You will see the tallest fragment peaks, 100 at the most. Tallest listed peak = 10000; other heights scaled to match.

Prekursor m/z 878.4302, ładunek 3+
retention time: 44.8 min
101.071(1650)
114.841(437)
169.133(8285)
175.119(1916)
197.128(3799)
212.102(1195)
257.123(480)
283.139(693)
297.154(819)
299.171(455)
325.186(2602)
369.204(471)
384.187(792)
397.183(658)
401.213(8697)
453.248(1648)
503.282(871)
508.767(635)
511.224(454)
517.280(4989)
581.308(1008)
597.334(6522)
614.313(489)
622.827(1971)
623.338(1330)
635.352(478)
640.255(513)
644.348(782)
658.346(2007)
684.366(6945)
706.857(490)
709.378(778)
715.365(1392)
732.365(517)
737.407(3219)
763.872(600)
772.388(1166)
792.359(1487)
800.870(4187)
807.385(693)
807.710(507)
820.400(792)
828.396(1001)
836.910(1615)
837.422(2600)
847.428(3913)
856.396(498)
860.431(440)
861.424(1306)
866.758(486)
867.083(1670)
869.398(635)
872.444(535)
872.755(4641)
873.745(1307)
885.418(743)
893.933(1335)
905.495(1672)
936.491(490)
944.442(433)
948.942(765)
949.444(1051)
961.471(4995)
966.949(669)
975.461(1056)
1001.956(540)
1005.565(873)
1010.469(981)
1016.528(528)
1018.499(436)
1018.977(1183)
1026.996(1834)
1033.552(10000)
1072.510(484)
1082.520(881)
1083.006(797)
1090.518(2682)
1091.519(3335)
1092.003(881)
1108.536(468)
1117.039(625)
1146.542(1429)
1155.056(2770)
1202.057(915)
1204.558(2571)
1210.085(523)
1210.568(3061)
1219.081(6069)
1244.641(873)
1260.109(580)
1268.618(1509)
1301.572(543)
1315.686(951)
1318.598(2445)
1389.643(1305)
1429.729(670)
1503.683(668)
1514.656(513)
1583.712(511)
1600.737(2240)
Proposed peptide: PVQQQRPAQPNANNENYSPVPER [99%]
Precursor error: -2.1 ppm | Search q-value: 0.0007 | Precursor neutral mass: 2632.269 Da
Peaks accounted for:
101.07,imm(Q)
169.13,a2
175.12,y1
197.13,b2
212.10,internal-PN
257.12,internal-QQ
283.14,internal-PNA
297.15,internal-PAQ
299.17,y5++
325.19,b3
369.20,b6++
384.19,y3-NH3
397.18,internal-PNAN
401.21,y3
453.25,b4
508.77,b9-NH3++
511.22,internal-PNANN
517.28,b9++
581.31,b5
597.33,y5
614.31,b11-NH3++
622.83,b11++
658.35,b12++
684.37,y6
706.86,b13-NH3++
715.37,b13++
737.41,b6
763.87,b14-NH3++
772.39,b14++
792.36,y14-NH3++
800.87,y14++
828.40,b15-NH3++
836.91,b15++
847.43,y7
872.76,precursor-NH3+++
885.42,b16-NH3++
893.93,b16++
905.50,b8
944.44,y8-NH3
948.94,y17++
949.44,y17++ isotope
961.47,y8
966.95,b17-NH3++
975.46,b17++
1010.47,b18-NH3++
1016.53,b9-NH3
1018.98,b18++
1027.00,y18++
1033.55,b9
1072.51,y9-H2O
1082.52,y19-NH3++
1090.52,y9
1091.52,y9 isotope
1117.04,b20++
1146.54,y20-NH3++
1155.06,y20++
1204.56,y10
1210.09,y21-H2O++
1210.57,y21-NH3++
1219.08,y21++
1244.64,b11
1260.11,y22-NH3++
1268.62,y22++
1301.57,y11-NH3
1315.69,b12
1318.60,y11
1389.64,y12
1429.73,b13
1503.68,y13
1583.71,y14-NH3
1600.74,y14

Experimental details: Digestion was done with trypsin. Data were collected with HCD fragmentation on Orbitrap Exploris 480.